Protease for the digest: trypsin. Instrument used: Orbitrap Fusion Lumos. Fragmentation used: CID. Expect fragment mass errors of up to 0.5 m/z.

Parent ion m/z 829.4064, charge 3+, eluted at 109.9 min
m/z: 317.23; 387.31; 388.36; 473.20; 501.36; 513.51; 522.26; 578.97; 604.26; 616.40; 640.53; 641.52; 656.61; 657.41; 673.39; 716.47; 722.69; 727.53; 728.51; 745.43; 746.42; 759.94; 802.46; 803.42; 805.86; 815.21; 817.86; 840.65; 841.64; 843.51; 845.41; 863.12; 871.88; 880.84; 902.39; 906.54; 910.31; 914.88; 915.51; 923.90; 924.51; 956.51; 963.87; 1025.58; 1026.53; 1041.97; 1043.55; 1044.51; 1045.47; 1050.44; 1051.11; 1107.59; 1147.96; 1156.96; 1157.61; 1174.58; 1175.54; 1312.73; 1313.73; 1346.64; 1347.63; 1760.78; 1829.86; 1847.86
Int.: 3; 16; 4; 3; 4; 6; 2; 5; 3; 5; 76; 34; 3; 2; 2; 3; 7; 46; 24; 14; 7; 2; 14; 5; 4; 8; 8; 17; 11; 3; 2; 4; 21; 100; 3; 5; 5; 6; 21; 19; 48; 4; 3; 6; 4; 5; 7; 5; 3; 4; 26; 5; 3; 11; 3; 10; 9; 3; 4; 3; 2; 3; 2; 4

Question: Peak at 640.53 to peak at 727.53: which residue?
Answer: The two peaks differ by 87.00; this matches serine (S), residue mass 87.03.

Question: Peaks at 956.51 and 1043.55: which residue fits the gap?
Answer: The distance between the peaks is 87.04, which fits the residue mass of serine (S), 87.03.

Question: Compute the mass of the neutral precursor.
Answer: The value is 2485.197 Da, the product of (m/z − 1.00728) and 3.

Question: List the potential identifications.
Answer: [TMT6plex]-SPSDEGPGSMGDDGQLSPGVLVR
P(correct): 0.99

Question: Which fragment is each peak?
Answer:
387.31: y3+
640.53: y6+
727.53: y7+
840.65: y8+
513.51: y10++
1312.73: y13+
317.23: b1+
501.36: b3+
616.40: b4+
745.43: b5+
802.46: b6+
956.51: b8+
1043.55: b9+
1174.58: b10+
1346.64: b12+
759.94: b14++
880.84: b16++
923.90: b17++
1050.44: b20++
1156.96: b22++
815.21: b15-H2O++
1829.86: b17-NH3+
388.36: y3+ iso1
641.52: y6+ iso1
728.51: y7+ iso1
746.42: b5+ iso1
803.42: b6+ iso1
841.64: y8+ iso1
1044.51: b9+ iso1
1175.54: b10+ iso1
1347.63: b12+ iso1

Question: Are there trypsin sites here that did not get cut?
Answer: No site was missed.

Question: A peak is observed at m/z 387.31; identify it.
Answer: The ion at m/z 387.31 is y3+, corresponding to the last 3 residues (LVR), charge 1+.

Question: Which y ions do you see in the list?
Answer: y3, y6, y7, y8, y10 and y13.